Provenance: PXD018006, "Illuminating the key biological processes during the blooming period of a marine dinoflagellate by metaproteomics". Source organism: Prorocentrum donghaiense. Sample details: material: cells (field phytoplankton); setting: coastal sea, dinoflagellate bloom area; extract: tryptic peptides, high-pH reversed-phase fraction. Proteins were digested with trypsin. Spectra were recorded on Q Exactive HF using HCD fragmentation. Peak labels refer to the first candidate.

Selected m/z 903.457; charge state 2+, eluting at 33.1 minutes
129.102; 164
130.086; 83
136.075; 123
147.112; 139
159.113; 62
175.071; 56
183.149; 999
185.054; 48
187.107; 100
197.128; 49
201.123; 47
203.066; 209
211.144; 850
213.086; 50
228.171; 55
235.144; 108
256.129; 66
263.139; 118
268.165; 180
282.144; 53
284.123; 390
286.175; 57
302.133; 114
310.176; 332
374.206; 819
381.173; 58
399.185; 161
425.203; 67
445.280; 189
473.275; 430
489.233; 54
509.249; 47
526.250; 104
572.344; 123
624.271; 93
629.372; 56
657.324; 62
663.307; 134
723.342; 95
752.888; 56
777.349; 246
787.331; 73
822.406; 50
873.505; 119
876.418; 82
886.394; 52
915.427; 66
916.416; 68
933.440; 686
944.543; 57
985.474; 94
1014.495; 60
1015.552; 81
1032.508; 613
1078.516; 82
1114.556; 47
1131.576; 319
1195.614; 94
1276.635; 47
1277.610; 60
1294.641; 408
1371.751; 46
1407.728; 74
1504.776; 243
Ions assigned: y1 = 147.112, y2 = 310.176, y4 = 526.250, y5 = 663.307, y6 = 777.349, y7 = 876.418, y8 = 933.440, y9 = 1032.508, y10 = 1131.576, y11 = 1294.641, y12 = 1407.728, y13 = 1504.776, y13++ = 752.888, b2 = 203.066, b3 = 302.133, b4 = 399.185, y1-H2O = 129.102, y1-NH3 = 130.086, y8-H2O = 915.427, y8-NH3 = 916.416, y9-H2O = 1014.495, y10-NH3 = 1114.556, y11-H2O = 1276.635, y11-NH3 = 1277.610, b2-H2O = 185.054, b3-H2O = 284.123, b4-H2O = 381.173, b6-H2O = 657.324, a2 = 175.071, internal SV-CO = 159.113, internal PI-CO = 183.149, internal SV = 187.107, internal VP = 197.128, internal PI = 211.144, internal YV-CO = 235.144, internal YV = 263.139, internal PIY = 374.206, internal VPIY = 473.275, internal PIYVV = 572.344, Imm-Y = 136.075
Top candidate: DSVPIYVVGVNHSEYK (confident, 99%)
Modifications: none; Molecular formula: C82H124N20O26; Bond coverage: 13 of 15; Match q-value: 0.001; Source protein: Glyceraldehyde-3-phosphate dehydrogenase (PCOR1329_LOCUS39799, A0ABN9TLY5); Measured neutral mass: 1804.899 Da; Order taken from the database: D1-S2, S13-E14